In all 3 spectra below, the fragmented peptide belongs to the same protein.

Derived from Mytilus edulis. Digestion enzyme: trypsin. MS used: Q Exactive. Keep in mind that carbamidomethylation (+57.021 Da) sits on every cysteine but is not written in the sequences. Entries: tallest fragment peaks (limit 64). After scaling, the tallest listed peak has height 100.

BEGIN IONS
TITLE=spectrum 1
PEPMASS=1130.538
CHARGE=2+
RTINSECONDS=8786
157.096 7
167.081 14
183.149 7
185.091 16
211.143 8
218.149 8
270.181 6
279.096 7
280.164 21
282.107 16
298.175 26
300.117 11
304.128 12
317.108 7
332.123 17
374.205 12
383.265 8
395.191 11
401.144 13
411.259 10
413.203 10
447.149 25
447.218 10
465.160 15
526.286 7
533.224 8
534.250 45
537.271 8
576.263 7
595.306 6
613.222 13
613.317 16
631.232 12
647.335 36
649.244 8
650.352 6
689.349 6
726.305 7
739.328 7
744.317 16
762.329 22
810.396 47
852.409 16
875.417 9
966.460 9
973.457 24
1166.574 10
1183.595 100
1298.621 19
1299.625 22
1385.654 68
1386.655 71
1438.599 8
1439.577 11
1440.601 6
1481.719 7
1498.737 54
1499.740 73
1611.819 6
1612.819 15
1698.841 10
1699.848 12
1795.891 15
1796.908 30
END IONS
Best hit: EGYDPSIISDPLYYLSNDAK, probability 99%
Fragment ions: 157.10 [internal PS-28] | 167.08 [internal PS-18] | 183.15 [internal PL-28] | 185.09 [internal PS] | 211.14 [internal PL] | 218.15 [y2] | 279.10 [internal YD] | 280.16 [internal PSI-18] | 282.11 [internal DPS-18] | 298.18 [internal PSI] | 300.12 [internal DPS] | 317.11 [internal SND] | 332.12 [b3-18] | 374.21 [internal PLY] | 411.26 [internal PSII] | 413.20 [internal DPSI] | 447.15 [b4-18] | 447.22 [y4] | 465.16 [b4] | 534.25 [y5] | 537.27 [internal PLYY] | 613.32 [internal PSIISD] | 631.23 [b6-18] | 647.34 [y6] | 649.24 [b6] | 650.35 [internal PLYYL] | 744.32 [b7-18] | 762.33 [b7] | 810.40 [y7] | 875.42 [b8] | 973.46 [y8] | 1166.57 [y10-17] | 1183.60 [y10] | 1298.62 [y11] | 1299.63 [y11 iso1] | 1385.65 [y12] | 1386.66 [y12 iso1] | 1481.72 [y13-17] | 1498.74 [y13] | 1499.74 [y13 iso1] | 1611.82 [y14] | 1698.84 [y15] | 1699.85 [y15 iso1] | 1795.89 [y16] | 1796.91 [y16 iso1]

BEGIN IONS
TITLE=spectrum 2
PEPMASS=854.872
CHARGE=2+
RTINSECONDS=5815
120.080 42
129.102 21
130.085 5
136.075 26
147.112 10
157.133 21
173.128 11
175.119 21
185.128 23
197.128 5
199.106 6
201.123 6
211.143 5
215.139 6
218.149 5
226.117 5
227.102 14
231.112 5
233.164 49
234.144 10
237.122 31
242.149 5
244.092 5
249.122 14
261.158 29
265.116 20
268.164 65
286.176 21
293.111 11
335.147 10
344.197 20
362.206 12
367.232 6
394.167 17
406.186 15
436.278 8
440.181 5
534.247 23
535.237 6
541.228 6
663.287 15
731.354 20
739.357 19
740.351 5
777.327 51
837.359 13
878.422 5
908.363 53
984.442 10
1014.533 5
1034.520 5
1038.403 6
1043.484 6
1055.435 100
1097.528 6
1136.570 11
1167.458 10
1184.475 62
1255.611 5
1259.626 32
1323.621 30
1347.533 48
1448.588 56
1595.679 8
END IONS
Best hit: IFTYEFMNEQACR, probability 99%
Fragment ions: 120.08 [Imm-F] | 136.08 [Imm-Y] | 175.12 [y1] | 231.11 [internal FT-18] | 233.16 [a2] | 237.12 [internal TY-28] | 244.09 [internal NE] | 249.12 [internal FT] | 261.16 [b2] | 265.12 [internal TY] | 293.11 [internal YE] | 335.15 [y2] | 344.20 [b3-18] | 362.21 [b3] | 406.19 [y3] | 440.18 [internal YEF] | 534.25 [y4] | 541.23 [internal FTYE] | 663.29 [y5] | 777.33 [y6] | 908.36 [y7] | 1038.40 [y8-17] | 1055.44 [y8] | 1167.46 [y9-17] | 1184.48 [y9] | 1347.53 [y10] | 1448.59 [y11] | 1595.68 [y12]

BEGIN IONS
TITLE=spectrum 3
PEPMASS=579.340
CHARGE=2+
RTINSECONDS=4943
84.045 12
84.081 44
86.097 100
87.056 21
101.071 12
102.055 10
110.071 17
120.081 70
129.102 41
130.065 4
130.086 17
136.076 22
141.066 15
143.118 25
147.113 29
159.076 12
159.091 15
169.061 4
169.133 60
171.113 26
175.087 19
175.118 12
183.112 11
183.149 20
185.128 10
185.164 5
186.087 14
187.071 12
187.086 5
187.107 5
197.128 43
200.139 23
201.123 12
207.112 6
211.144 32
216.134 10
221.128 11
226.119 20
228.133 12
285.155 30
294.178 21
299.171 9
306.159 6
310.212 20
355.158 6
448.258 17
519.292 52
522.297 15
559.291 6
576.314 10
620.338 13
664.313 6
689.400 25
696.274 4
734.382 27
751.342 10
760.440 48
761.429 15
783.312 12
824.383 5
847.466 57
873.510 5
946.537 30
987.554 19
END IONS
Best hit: VANIALQMGLK, probability 99%
Fragment ions: 84.05 [Imm-Q-17] | 84.08 [Imm-K-17] | 86.10 [Imm-L/I] | 87.06 [Imm-N] | 101.07 [Imm-Q] | 129.10 [y1-18] | 130.09 [y1-17] | 143.12 [a2] | 147.11 [y1] | 171.11 [b2] | 285.16 [b3] | 299.17 [internal ANI] | 448.26 [y4] | 559.29 [y5-17] | 576.31 [y5] | 689.40 [y6] | 760.44 [y7] | 987.55 [y9]

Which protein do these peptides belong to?
long-chain-fatty-acid--CoA ligase (MEDL_19201, A0A8S3R9D1).

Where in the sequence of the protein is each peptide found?
IFTYEFMNEQACR (81-93), VANIALQMGLK (94-104), EGYDPSIISDPLYYLSNDAK (573-592).

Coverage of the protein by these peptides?
Sequence coverage is 7% (44 of 610 residues).